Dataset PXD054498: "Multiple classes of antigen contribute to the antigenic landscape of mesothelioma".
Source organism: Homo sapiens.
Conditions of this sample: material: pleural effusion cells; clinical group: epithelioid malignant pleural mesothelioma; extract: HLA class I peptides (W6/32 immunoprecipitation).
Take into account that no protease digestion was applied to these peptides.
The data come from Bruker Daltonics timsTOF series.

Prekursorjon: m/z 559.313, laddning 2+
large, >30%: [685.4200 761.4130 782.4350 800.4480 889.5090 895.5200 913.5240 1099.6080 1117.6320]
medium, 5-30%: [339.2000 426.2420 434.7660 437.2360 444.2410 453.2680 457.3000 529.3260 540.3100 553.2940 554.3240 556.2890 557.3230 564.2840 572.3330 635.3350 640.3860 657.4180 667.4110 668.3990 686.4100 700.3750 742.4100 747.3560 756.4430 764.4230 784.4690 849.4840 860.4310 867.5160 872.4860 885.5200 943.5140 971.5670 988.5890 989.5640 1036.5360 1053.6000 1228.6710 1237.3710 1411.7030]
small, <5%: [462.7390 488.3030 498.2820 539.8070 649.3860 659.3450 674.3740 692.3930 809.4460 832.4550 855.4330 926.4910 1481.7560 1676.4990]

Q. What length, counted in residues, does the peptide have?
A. Residues: 9.

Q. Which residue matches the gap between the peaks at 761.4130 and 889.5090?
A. The two peaks differ by 128.0960; this matches lysine (K), residue mass 128.0950.

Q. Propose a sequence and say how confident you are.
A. EVKSKLDIW
Conf.: confident, 99%

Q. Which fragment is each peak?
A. b3-H2O = 339.2000, b4-H2O = 426.2420, b4 = 444.2410, b5-H2O = 554.3240, b5 = 572.3330, a6 = 657.4180, b6-H2O = 667.4110, b6-NH3 = 668.3990, y5 = 674.3740, b6 = 685.4200, y6 = 761.4130, b7-H2O = 782.4350, b7 = 800.4480, y7-NH3 = 872.4860, y7 = 889.5090, b8-H2O = 895.5200, b8 = 913.5240, y8-NH3 = 971.5670, y8 = 988.5890

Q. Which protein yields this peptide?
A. Nesprin-2 (SYNE2, Q8WXH0), residues 497 to 505.

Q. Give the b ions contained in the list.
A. b4, b5, b6, b7 and b8.

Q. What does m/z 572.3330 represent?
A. m/z 572.3330 is identified as b5, representing the first 5 residues (EVKSK), charge 1+.